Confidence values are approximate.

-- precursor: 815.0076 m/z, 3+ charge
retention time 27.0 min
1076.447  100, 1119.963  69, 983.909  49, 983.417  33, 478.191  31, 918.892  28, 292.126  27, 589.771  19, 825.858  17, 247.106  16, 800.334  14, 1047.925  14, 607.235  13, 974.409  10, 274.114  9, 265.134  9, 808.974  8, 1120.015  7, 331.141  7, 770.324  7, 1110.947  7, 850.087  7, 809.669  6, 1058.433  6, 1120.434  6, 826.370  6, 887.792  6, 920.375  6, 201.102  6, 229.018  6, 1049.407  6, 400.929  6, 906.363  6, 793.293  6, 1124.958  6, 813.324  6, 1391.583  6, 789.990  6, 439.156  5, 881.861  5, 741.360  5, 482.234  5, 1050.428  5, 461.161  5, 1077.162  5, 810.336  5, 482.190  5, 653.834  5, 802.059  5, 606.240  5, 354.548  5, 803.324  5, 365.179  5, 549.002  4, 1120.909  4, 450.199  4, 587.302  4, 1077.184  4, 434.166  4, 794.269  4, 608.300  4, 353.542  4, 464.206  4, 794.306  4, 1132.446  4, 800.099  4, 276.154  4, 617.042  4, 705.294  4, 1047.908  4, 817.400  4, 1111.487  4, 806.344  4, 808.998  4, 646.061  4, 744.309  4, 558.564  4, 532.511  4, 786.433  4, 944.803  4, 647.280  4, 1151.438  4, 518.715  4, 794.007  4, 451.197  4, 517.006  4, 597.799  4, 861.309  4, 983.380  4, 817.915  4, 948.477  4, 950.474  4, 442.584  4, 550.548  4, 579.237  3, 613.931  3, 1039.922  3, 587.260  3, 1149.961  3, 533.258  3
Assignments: [(276.15, "y2"), (589.77, "y10^2+"), (647.28, "y11^2+"), (825.86, "y14^2+"), (918.89, "y16^2+"), (983.42, "y17^2+"), (1047.93, "y18^2+"), (1076.45, "y19^2+"), (1119.96, "y20^2+"), (292.13, "b2"), (478.19, "b4"), (607.24, "b5"), (793.29, "b7"), (1391.58, "y12-NH3"), (881.86, "y15-NH3^2+"), (974.41, "y17-H2O^2+"), (1110.95, "y20-H2O^2+"), (274.11, "b2-H2O"), (331.14, "b3-H2O"), (1132.45, "b10-H2O"), (450.20, "a4"), (579.24, "a5"), (809.00, "precursor-H2O^3+")]
Candidates, best first:
1) (+57.02)-FSGEEGEIEDDESGTENREEK, 35%
Neutral mass: 2442.001 Da

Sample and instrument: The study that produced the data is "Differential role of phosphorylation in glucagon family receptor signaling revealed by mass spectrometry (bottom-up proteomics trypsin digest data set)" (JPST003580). Source organism: Homo sapiens. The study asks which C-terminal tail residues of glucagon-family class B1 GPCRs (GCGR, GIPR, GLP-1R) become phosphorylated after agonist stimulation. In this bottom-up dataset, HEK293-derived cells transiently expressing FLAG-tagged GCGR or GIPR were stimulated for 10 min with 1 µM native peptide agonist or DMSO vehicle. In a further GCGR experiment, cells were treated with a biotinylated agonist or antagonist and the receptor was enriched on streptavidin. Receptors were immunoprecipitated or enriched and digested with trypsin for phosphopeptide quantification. The sample: strain: FreeStyle 293-F; material: cells; treatment: glucagon (1-29); dose: 1 µM; time: 10 min. Digestion protease: trypsin.